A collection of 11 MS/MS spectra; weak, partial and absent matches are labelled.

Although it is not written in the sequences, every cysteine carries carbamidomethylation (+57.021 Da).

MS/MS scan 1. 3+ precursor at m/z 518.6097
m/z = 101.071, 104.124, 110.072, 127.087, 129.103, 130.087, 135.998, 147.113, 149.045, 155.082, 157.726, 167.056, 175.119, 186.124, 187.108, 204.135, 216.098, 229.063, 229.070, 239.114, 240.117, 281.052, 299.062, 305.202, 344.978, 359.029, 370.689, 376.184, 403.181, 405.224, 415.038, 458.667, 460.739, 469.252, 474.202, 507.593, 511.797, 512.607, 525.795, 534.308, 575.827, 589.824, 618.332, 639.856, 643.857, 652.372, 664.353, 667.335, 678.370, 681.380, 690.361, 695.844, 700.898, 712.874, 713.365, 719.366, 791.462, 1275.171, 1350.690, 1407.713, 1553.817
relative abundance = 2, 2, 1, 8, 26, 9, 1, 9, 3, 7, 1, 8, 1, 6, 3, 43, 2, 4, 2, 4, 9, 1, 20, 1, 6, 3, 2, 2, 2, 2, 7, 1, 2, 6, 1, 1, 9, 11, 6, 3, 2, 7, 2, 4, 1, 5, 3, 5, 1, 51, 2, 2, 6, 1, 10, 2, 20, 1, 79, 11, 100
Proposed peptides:
#1 VGRRPDQQLQGDGK (confidence 99%)
Precursor mass error: +0.2 ppm
Source protein: SERPINE1 mRNA-binding protein 1 (Serbp1, Q9CY58)
Residues the ladder does not order: V1-D6
Fragment annotation: y1 147.113; y2 204.135; y4 376.184; b6 681.380; b7²⁺ 405.224; b8²⁺ 469.252; b9²⁺ 525.795; b10²⁺ 589.824; b11²⁺ 618.332; b12 1350.690; b13 1407.713; y1-NH3 130.087; y2-H2O 186.124; y2-NH3 187.108; y12-H2O²⁺ 690.361; y13-NH3²⁺ 719.366; b6-NH3 664.353; b8-NH3²⁺ 460.739; b12-NH3²⁺ 667.335; b13-NH3²⁺ 695.844; a2 129.103; precursor-H2O³⁺ 512.607; precursor 1553.817; immonium Q 101.071

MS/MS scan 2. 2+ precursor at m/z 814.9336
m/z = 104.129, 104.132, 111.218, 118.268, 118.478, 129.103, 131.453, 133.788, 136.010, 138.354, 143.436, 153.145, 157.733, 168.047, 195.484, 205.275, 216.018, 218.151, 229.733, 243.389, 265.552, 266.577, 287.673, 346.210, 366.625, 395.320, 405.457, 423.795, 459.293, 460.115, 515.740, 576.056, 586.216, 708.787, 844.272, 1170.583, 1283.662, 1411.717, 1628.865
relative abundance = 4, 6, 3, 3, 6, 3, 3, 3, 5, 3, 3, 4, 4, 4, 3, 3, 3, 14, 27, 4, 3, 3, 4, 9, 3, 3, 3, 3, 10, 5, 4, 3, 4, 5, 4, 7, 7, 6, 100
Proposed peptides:
#1 AEAARIEGEGSVLQAK (confidence 60%)
#2 something else (confidence 40%)
Fragment annotation: y2 218.151; y3 346.210; y4 459.293; b12 1170.583; b13 1283.662; b14 1411.717; y1-H2O 129.103; precursor 1628.865

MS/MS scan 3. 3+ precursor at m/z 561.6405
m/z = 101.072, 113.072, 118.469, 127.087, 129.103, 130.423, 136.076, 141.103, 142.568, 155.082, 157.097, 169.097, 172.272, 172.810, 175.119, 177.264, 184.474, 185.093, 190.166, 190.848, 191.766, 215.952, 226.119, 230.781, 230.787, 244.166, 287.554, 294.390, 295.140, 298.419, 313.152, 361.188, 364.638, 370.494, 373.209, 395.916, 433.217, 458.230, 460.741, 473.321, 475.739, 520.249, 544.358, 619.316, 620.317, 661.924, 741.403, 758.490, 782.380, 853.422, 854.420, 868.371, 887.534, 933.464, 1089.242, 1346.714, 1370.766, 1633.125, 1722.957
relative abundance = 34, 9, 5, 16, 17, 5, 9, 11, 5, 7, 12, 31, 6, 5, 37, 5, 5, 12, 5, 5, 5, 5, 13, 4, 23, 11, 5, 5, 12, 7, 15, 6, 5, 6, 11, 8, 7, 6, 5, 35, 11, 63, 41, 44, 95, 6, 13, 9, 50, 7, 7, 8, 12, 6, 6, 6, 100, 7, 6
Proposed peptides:
#1 SPQPEEKETLAGLKR (confidence 99%)
Precursor mass error: -0.1 ppm
Source protein: Proliferation marker protein Ki-67 (Mki67, E9PVX6)
Residues the ladder does not order: S1-P2, P4-K7, T9-L10, G12-K14
Fragment annotation: y1 175.119; y4 473.321; y5 544.358; y7 758.490; y8 887.534; y12 1370.766; b2 185.093; b3 313.152; y13-NH3²⁺ 741.403; b3-H2O 295.140; a2 157.097; immonium Q 101.072

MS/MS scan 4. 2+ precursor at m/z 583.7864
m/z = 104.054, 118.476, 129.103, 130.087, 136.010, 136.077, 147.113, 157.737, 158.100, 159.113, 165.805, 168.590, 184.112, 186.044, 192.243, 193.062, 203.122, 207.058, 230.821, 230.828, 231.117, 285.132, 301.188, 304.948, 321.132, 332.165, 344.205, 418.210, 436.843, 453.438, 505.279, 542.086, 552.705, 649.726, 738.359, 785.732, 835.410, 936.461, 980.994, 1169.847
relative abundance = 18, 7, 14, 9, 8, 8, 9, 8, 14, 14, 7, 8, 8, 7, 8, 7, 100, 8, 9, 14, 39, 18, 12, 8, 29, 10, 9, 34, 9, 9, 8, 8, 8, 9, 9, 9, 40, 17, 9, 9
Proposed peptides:
#1 MVTPYANGWK (confidence 90%)
Precursor mass error: -0.7 ppm
Source protein: RNA binding protein fox-1 homolog 2 (Rbfox2, Q8BP71)
Residues the ladder does not order: M1-V2, Y5-W9
Fragment annotation: y1 147.113; y6 738.359; y7 835.410; y7²⁺ 418.210; y8 936.461; b2 231.117; b3 332.165; y1-H2O 129.103; y1-NH3 130.087; a2 203.122; immonium M 104.054; immonium Y 136.077

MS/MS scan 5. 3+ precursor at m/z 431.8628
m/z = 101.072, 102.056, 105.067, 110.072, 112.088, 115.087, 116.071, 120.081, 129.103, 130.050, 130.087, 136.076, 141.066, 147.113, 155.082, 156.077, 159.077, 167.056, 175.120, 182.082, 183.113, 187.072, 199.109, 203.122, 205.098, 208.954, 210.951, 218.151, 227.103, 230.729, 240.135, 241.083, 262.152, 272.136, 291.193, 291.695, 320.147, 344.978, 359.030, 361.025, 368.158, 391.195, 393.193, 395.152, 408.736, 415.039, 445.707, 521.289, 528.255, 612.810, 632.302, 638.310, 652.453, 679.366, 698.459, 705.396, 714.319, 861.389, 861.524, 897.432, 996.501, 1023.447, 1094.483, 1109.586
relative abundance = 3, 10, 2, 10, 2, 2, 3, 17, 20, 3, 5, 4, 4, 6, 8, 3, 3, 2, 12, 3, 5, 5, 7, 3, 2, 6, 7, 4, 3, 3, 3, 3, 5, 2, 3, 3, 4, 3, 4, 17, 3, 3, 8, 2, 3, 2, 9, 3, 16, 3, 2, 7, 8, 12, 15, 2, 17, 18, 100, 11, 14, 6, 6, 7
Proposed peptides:
#1 QAADEEEKSMR (confidence 90%)
Precursor mass error: -0.1 ppm
Source protein: Protein PRRC2A (Prrc2a, Q7TSC1)
Residues the ladder does not order: Q1-A2, D4-E7, S9-M10
Fragment annotation: y1 175.120; y3 393.193; y4 521.289; y8 1023.447; y9 1094.483; y7-H2O²⁺ 445.707; b4-H2O 368.158; a1 101.072; immonium E 102.056; immonium R-NH3 112.088

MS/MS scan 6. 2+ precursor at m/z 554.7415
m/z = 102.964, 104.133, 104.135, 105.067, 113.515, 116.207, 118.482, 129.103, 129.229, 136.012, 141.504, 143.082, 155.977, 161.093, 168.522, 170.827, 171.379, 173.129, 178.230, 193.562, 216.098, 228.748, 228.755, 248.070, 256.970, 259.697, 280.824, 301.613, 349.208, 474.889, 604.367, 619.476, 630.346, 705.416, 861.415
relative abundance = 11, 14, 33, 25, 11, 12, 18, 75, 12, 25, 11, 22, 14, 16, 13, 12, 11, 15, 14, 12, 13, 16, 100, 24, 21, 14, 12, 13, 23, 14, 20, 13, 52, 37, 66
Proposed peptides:
#1 SCCAPSEAVK (confidence 60%)
#2 something else (confidence 40%)
Fragment annotation: y6 630.346; y8 861.415; b2 248.070; y1-H2O 129.103

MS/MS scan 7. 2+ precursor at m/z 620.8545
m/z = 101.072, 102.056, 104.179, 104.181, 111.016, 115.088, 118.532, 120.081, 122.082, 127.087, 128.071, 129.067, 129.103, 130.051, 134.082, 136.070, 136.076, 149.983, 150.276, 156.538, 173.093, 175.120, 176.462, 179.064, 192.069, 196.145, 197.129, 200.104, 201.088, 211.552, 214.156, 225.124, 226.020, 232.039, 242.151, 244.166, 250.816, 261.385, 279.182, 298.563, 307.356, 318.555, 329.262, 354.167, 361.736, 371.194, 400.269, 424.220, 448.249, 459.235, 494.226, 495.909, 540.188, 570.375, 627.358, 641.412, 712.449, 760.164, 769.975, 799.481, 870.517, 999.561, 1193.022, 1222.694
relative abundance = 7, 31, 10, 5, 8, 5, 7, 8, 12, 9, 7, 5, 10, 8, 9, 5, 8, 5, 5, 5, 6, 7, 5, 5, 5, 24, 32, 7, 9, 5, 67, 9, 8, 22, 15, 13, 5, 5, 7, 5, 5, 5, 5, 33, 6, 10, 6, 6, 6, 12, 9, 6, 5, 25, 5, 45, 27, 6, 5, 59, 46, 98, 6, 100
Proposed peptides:
#1 QIEASAAAVRPK (confidence 99%)
Precursor mass error: +0.7 ppm
Source protein: Melanoma-associated antigen D1 (Tro, Q6DIC6)
Residues the ladder does not order: Q1-I2, A8-V9, P11-K12
Fragment annotation: y2 244.166; y3 400.269; y5 570.375; y6 641.412; y7 712.449; y8 799.481; y9 870.517; y10 999.561; b2 242.151; b3 371.194; y1-H2O 129.103; b2-NH3 225.124; b3-NH3 354.167; b4-H2O 424.220; a1 101.072; a2 214.156; internal EA-CO 173.093; internal EA 201.088; immonium E 102.056

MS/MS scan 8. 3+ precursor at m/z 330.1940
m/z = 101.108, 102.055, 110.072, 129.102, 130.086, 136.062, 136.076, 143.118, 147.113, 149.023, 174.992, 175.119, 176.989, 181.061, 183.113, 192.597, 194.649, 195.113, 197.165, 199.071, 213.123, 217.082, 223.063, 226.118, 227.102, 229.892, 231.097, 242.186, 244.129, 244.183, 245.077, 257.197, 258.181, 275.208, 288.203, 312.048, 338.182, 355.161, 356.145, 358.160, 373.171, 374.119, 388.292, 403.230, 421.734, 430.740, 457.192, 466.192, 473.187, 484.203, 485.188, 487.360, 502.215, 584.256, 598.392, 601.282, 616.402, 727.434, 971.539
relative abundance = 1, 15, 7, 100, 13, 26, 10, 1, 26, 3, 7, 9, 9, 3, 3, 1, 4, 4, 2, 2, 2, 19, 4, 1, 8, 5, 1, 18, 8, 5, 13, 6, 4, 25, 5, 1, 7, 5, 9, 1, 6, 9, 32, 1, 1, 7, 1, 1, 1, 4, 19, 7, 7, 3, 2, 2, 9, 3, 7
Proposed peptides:
#1 KDEEVLKK (confidence 99%)
Precursor mass error: +0.1 ppm
Source protein: Spliceosome RNA helicase Ddx39b (Ddx39b, Q9Z1N5)
Residues the ladder does not order: none
Fragment annotation: y1 147.113; y2 275.208; y3 388.292; y3²⁺ 194.649; y4 487.360; y4²⁺ 244.183; y5 616.402; y7²⁺ 430.740; b2 244.129; b3 373.171; b4 502.215; b5 601.282; b7²⁺ 421.734; y1-H2O 129.102; y1-NH3 130.086; y2-H2O 257.197; y2-NH3 258.181; y5-H2O 598.392; y6-H2O 727.434; b2-H2O 226.118; b2-NH3 227.102; b3-H2O 355.161; b3-NH3 356.145; b4-H2O 484.203; b4-NH3 485.188; b5-NH3 584.256; a1 101.108; internal DE-CO 217.082; internal LK 242.186; internal DE 245.077; internal EEV 358.160; internal DEE 374.119; internal DEEV 473.187; immonium E 102.055

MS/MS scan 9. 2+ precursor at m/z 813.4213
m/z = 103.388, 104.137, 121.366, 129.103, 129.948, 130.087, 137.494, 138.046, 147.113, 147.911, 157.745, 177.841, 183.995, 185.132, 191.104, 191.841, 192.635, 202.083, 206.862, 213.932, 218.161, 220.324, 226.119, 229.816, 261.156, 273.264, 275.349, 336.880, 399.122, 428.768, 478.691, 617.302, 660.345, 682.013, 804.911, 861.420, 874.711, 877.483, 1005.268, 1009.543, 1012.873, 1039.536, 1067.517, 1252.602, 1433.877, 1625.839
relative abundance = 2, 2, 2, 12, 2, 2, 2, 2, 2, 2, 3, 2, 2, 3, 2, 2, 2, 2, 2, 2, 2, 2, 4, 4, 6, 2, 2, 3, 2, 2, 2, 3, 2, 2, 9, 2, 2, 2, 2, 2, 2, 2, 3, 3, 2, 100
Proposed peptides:
#1 NSSATRPQGPAGQLNK (confidence 90%)
Precursor mass error: -0.1 ppm
Source protein: Ribosomal RNA processing protein 1 homolog B (Rrp1b, Q91YK2)
Residues the ladder does not order: N1-S2, S3-R6, P7-A11, G12-Q13
Fragment annotation: y1 147.113; y2 261.156; y10 1009.543; b2 202.083; b6 617.302; b11 1067.517; b13 1252.602; y1-H2O 129.103; y1-NH3 130.087; a11 1039.536; precursor-NH3²⁺ 804.911; precursor 1625.839

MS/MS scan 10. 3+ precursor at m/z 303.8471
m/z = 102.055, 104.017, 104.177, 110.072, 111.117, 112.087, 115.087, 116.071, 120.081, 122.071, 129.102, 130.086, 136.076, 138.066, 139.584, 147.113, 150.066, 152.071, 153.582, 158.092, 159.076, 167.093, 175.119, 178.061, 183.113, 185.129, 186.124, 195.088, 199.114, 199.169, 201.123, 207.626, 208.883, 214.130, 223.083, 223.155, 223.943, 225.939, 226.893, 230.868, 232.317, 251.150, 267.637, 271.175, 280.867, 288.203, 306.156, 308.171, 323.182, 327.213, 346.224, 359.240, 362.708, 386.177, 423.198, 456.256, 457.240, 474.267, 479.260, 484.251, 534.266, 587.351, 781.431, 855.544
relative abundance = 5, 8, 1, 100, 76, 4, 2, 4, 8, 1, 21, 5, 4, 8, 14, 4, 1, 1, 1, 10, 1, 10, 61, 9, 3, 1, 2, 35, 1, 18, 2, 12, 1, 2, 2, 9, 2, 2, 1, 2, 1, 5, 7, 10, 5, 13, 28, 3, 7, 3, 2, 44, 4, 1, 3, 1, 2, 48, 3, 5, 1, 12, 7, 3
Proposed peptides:
#1 KGHIDALR (confidence 99%)
Precursor mass error: +0.3 ppm
Source protein: Large ribosomal subunit protein mL65 (Mrps30, Q9D0G0)
Residues the ladder does not order: none
Fragment annotation: y1 175.119; y2 288.203; y3 359.240; y4 474.267; y5 587.351; y6²⁺ 362.708; y7 781.431; b2 186.124; b3 323.182; y1-NH3 158.092; y2-NH3 271.175; y4-H2O 456.256; y4-NH3 457.240; b3-NH3 306.156; b3-NH3²⁺ 153.582; b5-NH3 534.266; b5-NH3²⁺ 267.637; internal GH-CO 167.093; internal AL 185.129; internal GH 195.088; internal HI-CO 223.155; internal HI 251.150; internal GHI 308.171; internal GHID 423.198; immonium H 110.072; immonium R-NH3 112.087

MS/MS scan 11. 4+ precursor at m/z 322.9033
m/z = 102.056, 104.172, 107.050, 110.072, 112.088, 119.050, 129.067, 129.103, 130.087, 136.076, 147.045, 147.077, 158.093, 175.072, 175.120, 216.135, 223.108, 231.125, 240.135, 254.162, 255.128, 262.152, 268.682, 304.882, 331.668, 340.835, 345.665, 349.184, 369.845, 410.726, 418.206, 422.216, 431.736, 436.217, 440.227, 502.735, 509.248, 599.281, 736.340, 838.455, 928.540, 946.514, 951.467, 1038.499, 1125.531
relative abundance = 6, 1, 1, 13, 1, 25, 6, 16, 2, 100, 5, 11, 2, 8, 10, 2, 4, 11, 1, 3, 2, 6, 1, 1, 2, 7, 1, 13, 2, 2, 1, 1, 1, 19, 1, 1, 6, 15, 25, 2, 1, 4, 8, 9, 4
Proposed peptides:
#1 YSSSKHYSSSR (confidence 99%)
Precursor mass error: -0.2 ppm
Source protein: Keratin, type I cytoskeletal 10 (KRT10, P13645)
Residues the ladder does not order: S4-K5
Fragment annotation: y1 175.120; y2 262.152; y3 349.184; y4 436.217; y5 599.281; y6 736.340; y8 951.467; y9 1038.499; y10 1125.531; b6²⁺ 345.665; y1-NH3 158.093; y4-H2O 418.206; a2 223.108; internal SS-CO 147.077; internal SS 175.072; internal SK 216.135; internal SSKH 440.227; immonium H 110.072; immonium R-NH3 112.088; immonium Y 136.076

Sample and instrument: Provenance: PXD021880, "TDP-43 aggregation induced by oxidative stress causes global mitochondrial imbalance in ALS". Sample: Mus musculus. The peptides result from digestion with trypsin. For these measurements the instrument was Q Exactive HF. Multiply charged fragments may be listed at their singly charged m/z, since the data were charge-deconvoluted.